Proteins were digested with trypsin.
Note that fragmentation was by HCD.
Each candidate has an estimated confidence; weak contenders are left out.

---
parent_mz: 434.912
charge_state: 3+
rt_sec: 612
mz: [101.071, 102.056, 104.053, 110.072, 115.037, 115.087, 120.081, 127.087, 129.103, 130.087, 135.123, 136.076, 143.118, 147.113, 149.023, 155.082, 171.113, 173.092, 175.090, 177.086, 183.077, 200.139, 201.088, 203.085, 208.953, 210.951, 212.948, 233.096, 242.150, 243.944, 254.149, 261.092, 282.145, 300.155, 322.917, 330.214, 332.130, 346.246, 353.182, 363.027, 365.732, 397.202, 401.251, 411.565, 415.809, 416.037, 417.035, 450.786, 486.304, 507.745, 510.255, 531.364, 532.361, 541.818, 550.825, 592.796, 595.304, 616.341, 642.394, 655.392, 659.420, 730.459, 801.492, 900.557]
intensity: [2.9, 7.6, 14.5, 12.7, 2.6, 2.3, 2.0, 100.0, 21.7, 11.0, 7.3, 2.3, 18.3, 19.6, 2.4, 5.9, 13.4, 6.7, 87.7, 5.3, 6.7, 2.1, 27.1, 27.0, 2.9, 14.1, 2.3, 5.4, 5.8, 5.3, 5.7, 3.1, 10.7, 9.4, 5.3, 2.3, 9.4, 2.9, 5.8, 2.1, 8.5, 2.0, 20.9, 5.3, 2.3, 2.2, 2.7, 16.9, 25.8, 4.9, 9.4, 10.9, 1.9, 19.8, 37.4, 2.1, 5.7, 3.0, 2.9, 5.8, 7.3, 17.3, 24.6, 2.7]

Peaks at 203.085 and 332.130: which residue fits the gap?
The match is glutamate (E): gap 129.045, residue mass 129.043.

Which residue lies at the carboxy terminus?
Lysine (K).

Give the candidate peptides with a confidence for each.
#1 AMEAVAAQGKAKK (99%)

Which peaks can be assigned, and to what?
ion	m/z
y1	147.113
y3	346.246
y5	531.364
y6	659.420
y6^2	330.214
y7	730.459
y7^2	365.732
y8	801.492
y8^2	401.251
y9	900.557
y9^2	450.786
y10^2	486.304
y11^2	550.825
y12^2	616.341
b2	203.085
b3	332.130
y1-H2O	129.103
y1-NH3	130.087
y6-NH3	642.394
y11-H2O^2	541.818
a2	175.090
internal-AV-CO	143.118
internal-AV	171.113
internal-EA-CO	173.092
internal-EA-H2O	183.077
internal-KA	200.139
internal-EA	201.088
internal-ME-CO	233.096
internal-AVA	242.150
internal-ME	261.092
internal-EAV-H2O	282.145
internal-EAV	300.155
imm(Q)	101.071
imm(E)	102.056
imm(M)	104.053

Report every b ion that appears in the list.
b2 and b3.